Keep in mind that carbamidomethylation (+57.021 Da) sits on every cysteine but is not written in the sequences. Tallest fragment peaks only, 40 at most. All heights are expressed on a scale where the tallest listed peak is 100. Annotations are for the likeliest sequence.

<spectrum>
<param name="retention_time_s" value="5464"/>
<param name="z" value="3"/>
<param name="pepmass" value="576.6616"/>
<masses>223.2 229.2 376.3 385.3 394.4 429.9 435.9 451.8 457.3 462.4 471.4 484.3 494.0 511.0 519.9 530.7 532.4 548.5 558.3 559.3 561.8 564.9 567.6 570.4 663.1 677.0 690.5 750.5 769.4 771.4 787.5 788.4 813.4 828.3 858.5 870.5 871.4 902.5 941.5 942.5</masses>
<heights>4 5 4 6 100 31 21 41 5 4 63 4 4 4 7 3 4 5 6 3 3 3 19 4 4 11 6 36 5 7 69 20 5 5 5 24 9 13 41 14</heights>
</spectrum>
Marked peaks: 229.2 -> y2 +PL, 376.3 -> y3 +F, 532.4 -> y4 +R, 690.5 -> y6 +GT, 787.5 -> y7 +P, 394.4 -> y7++, 858.5 -> y8 +A, 429.9 -> y8++, 484.3 -> b4, 771.4 -> b7 +SEA, 870.5 -> b8 +V, 435.9 -> b8++, 941.5 -> b9 +A, 471.4 -> b9++, 519.9 -> b10++ +P, 548.5 -> b11++ +G, 677.0 -> b13++ +TR, 451.8 -> b13+++, 750.5 -> b14++ +F, 769.4 -> y7-H2O, 462.4 -> b9-H2O++, 788.4 -> y7 13C, 871.4 -> b8 13C, 942.5 -> b9 13C
Sequence: KLEISEAVAPGTRFPL
Chance of being right: 0.99
Calculated monoisotopic mass: 1726.9618 Da | Explained intensity: 86% | Bond coverage: 9 of 15 | Source protein: Protocadherin gamma-C3 (PCDHGC3, Q9UN70) | Location: 141-156 | Taxon: Homo sapiens | Termini: one end was not made by the enzyme | Order not fixed by the main ion series: K1-I4, S5-A7, P15-L16

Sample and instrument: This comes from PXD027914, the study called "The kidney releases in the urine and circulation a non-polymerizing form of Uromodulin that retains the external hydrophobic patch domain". Taxonomy: Homo sapiens. The sample: method: Orbitrap Fusion Lumos, chymotrypsin digest, CID. Protease: chymotrypsin. For these spectra the fragmentation method was CID. Fragments were measured at unit resolution, so match them within 0.5 m/z.